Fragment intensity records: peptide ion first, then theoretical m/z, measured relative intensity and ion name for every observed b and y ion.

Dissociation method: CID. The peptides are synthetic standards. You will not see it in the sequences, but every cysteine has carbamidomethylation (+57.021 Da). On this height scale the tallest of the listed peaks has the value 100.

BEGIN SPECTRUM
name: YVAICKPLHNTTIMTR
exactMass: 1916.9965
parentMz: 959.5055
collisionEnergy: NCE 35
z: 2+
334.176 (6.0) b3
407.207 (3.0) y3
447.260 (2.0) b4
592.316 (3.0) y10^2
607.291 (3.0) b5
621.339 (2.0) y5
656.364 (6.0) y11^2
722.387 (3.0) y6
735.386 (3.0) b6
736.379 (10.0) y12^2
792.921 (11.0) y13^2
828.440 (24.0) y14^2
836.429 (12.0) y7
877.974 (2.0) y15^2
945.523 (3.0) b8
973.488 (11.0) y8
1082.582 (5.0) b9
1086.572 (4.0) y9
1183.625 (100.0) y10
1196.625 (2.0) b10
1311.720 (13.0) y11
1471.751 (15.0) y12
1511.804 (3.0) b13
1584.835 (1.0) y13
1642.844 (1.0) b14
1655.872 (1.0) y14
1743.892 (1.0) b15
END SPECTRUM

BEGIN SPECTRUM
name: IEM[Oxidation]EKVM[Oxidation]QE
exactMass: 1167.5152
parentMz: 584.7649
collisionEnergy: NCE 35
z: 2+
243.134 (13.6) b2
276.119 (28.8) y2
423.154 (32.2) y3
463.702 (72.9) y7^2
511.238 (79.6) b8^2
519.212 (25.4) b4
522.223 (22.0) y4
528.223 (52.5) y8^2
647.307 (20.3) b5
650.318 (15.3) y5
746.375 (20.3) b6
779.360 (32.2) y6
893.411 (45.8) b7
926.396 (100.0) y7
END SPECTRUM

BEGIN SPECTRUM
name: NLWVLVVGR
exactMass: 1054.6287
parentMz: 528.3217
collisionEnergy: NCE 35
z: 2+
175.119 (3.0) y1
215.642 (1.0) y4^2
228.134 (23.0) b2
232.140 (15.0) y2
272.184 (5.0) y5^2
331.209 (23.0) y3
414.214 (70.0) b3
430.277 (32.0) y4
471.300 (5.0) y8^2
513.282 (42.0) b4
543.361 (53.0) y5
626.366 (24.0) b5
642.430 (85.0) y6
725.434 (17.0) b6
824.503 (15.0) b7
828.509 (100.0) y7
881.524 (3.0) b8
941.593 (3.0) y8
END SPECTRUM

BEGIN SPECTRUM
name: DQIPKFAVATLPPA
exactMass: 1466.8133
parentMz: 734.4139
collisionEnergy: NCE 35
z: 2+
244.093 (2.0) b2
284.160 (57.0) y3
357.177 (2.0) b3
397.245 (3.0) y4
556.329 (2.0) y11^2
569.329 (3.0) y6
641.364 (4.0) b12^2
668.398 (2.0) y7
676.900 (2.0) y13^2
689.890 (5.0) b13^2
800.430 (1.0) b7
899.499 (5.0) b8
970.536 (3.0) b9
1071.583 (5.0) b10
1111.651 (7.0) y11
1184.667 (100.0) b11
END SPECTRUM

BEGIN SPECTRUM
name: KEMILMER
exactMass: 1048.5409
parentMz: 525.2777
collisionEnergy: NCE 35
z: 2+
175.119 (6.0) y1
258.145 (6.0) b2
304.162 (5.0) y2
373.701 (1.0) b6^2
389.185 (6.0) b3
396.709 (2.0) y6^2
435.202 (17.0) y3
438.222 (1.0) b7^2
461.230 (4.0) y7^2
502.269 (16.0) b4
548.286 (34.0) y4
615.353 (6.0) b5
661.370 (30.0) y5
746.394 (3.0) b6
792.411 (81.0) y6
875.437 (8.0) b7
921.453 (100.0) y7
END SPECTRUM

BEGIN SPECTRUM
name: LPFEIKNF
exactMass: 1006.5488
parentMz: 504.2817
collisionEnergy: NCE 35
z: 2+
166.086 (2.0) y1
211.144 (6.0) b2
280.129 (4.0) y2
358.213 (3.0) b3
399.213 (9.0) y6^2
408.224 (6.0) y3
421.742 (3.0) b7^2
447.740 (100.0) y7^2
487.255 (11.0) b4
521.308 (11.0) y4
600.339 (6.0) b5
650.351 (9.0) y5
728.434 (10.0) b6
797.419 (22.0) y6
842.477 (2.0) b7
894.472 (11.0) y7
END SPECTRUM

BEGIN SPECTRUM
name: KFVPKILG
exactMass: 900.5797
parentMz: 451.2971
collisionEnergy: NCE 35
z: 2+
189.123 (21.7) y2
276.171 (11.6) b2
302.207 (5.8) y3
357.239 (26.1) b6^2
375.239 (46.4) b3
387.250 (7.2) y7^2
413.781 (39.1) b7^2
430.302 (4.3) y4
472.292 (4.3) b4
527.355 (100.0) y5
600.387 (18.8) b5
626.424 (55.1) y6
713.471 (29.0) b6
773.492 (97.1) y7
END SPECTRUM

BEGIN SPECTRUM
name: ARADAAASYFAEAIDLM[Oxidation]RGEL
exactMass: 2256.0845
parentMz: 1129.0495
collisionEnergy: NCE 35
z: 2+
414.210 (37.5) b4
734.387 (50.0) y6
970.470 (25.0) b18^2
1033.535 (25.0) y9
1063.502 (25.0) b20^2
1224.564 (25.0) b12
1523.713 (100.0) b15
1843.890 (25.0) y17
END SPECTRUM